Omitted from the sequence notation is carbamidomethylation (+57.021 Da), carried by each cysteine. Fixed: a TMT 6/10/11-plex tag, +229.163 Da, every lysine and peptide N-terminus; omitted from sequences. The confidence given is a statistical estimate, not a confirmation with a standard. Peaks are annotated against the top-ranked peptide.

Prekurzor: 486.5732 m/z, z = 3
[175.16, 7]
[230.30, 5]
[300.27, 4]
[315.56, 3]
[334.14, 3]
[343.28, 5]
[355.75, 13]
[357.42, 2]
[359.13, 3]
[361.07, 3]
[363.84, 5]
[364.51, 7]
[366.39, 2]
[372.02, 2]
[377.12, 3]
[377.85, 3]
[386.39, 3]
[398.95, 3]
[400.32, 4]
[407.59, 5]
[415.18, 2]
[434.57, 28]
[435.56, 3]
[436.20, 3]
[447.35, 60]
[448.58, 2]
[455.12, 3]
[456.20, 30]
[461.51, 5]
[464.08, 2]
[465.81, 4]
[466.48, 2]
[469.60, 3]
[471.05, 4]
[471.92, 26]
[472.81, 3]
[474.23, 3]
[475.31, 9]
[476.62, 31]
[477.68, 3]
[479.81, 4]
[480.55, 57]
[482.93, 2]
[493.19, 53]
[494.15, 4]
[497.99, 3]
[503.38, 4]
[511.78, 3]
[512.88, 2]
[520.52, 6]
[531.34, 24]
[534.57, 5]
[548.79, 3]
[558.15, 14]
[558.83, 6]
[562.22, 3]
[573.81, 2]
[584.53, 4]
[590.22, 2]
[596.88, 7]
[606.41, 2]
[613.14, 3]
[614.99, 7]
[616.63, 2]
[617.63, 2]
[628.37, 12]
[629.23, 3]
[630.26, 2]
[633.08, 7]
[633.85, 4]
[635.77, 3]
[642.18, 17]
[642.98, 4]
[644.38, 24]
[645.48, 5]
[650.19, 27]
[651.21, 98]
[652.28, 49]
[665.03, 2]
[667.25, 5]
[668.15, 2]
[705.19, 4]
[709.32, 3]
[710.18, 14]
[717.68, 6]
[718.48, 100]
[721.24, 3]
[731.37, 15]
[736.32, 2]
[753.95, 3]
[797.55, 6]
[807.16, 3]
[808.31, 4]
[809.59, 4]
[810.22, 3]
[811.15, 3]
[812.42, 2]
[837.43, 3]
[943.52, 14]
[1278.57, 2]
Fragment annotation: 175.16 (y1 +R); 436.20 (y3 +TC); 493.19 (y4 +G); 315.56 (y5++ +D(na)); 558.15 (y10++); 343.28 (b1 +L); 400.32 (b2 +G); 531.34 (b3 +M); 644.38 (b4 +L); 731.37 (b5 +S); 511.78 (b8++ +PD(na)G); 562.22 (b9++ +T); 642.18 (b10++ +C); 710.18 (y6-NH3); 480.55 (precursor-H2O+++); 494.15 (y4 isotope); 645.48 (b4 isotope)
Rank 1: LGMLSPDGTCR + a sodium ion in place of a proton (+21.982 Da) (site open)
Est. probability: 0.90
Protein: Fatty acid synthase (Fasn, P19096)
Location: 203-213
Measured neutral mass: 1456.698 Da

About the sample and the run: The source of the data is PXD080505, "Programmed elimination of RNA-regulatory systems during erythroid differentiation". Species listed for the study: Homo sapiens and Mus musculus. Experimental condition: material: sorted blood reticulocytes; method: TMT multiplexed, SPS-MS3 with FAIMS; fraction: BPRP fraction 12. Peptides were generated by digestion with trypsin. Precursors were fragmented using CID. Fragment masses are of low resolution, good to about 0.5 m/z.